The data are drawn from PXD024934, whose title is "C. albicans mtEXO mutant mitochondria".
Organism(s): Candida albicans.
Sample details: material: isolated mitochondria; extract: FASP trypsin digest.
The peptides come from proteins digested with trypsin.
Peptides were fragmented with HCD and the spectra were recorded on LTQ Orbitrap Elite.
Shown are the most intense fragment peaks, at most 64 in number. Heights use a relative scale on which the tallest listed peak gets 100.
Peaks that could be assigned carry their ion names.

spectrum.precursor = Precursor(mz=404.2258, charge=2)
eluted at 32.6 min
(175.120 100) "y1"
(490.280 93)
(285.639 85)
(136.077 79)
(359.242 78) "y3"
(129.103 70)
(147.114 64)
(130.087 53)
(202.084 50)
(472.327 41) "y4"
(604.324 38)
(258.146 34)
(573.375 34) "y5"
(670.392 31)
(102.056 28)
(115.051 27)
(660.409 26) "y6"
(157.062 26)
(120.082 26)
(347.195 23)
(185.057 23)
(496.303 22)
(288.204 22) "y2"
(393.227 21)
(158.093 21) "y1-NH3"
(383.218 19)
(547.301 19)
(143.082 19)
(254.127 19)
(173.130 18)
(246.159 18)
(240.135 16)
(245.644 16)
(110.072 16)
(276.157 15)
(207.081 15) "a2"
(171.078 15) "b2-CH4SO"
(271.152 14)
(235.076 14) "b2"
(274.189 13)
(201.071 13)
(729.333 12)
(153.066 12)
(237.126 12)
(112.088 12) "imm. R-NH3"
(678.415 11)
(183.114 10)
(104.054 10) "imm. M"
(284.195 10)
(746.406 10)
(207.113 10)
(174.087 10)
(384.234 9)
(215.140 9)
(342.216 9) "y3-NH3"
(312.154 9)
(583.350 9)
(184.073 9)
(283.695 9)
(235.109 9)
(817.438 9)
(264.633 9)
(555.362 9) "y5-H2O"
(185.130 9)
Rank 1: M(ox)STIALR (99%)
Monoisotopic mass: 806.4320 Da
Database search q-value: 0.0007
Protein's organism: Candida albicans
Neutral mass: 806.437 Da
Order taken from the database: none